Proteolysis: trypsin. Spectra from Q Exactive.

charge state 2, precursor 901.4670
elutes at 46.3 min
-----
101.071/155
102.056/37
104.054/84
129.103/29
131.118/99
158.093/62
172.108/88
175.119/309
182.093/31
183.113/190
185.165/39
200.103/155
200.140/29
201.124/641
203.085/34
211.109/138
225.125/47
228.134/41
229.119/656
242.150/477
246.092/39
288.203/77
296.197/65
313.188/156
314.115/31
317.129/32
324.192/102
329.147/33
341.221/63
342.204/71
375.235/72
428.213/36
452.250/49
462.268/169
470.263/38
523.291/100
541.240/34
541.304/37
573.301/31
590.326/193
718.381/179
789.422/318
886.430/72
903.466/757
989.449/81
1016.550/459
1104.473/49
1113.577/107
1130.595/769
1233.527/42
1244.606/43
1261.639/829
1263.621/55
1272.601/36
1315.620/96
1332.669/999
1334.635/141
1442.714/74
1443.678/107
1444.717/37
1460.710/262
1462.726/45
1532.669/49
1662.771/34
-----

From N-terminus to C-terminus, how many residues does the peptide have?
Length: 16 residues.

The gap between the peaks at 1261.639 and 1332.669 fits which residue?
The residue matching the gap of 71.030 is alanine (A), residue mass 71.037.

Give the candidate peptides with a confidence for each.
EVIQAMNLNAQQSSIR, probability 0.99

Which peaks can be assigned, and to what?
mz,ion
175.119,y1+
288.203,y2+
375.235,y3+
462.268,y4+
590.326,y5+
718.381,y6+
789.422,y7+
903.466,y8+
1016.550,y9+
1130.595,y10+
1261.639,y11+
1332.669,y12+
229.119,b2+
342.204,b3+
470.263,b4+
541.304,b5+
158.093,y1-NH3+
573.301,y5-NH3+
1244.606,y11-NH3+
1442.714,y13-H2O+
211.109,b2-H2O+
324.192,b3-H2O+
452.250,b4-H2O+
523.291,b5-H2O+
102.056,a1+
201.124,a2+
172.108,int QA-CO
200.103,int QA
200.140,int NL-CO
203.085,int AM
228.134,int NL
242.150,int IQ
246.092,int MN
313.188,int IQA
317.129,int AMN
341.221,int VIQ
101.071,Imm-Q
104.054,Imm-M

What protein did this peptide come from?
PilZ domain-containing protein (HMPREF9195_01246, A0AA87NM36, Treponema medium), residues 26 to 41.

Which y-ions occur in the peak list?
y1, y2, y3, y4, y5, y6, y7, y8, y9, y10, y11 and y12.

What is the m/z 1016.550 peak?
m/z 1016.550 corresponds to y9+, i.e. the last 9 residues (LNAQQSSIR), charge 1+.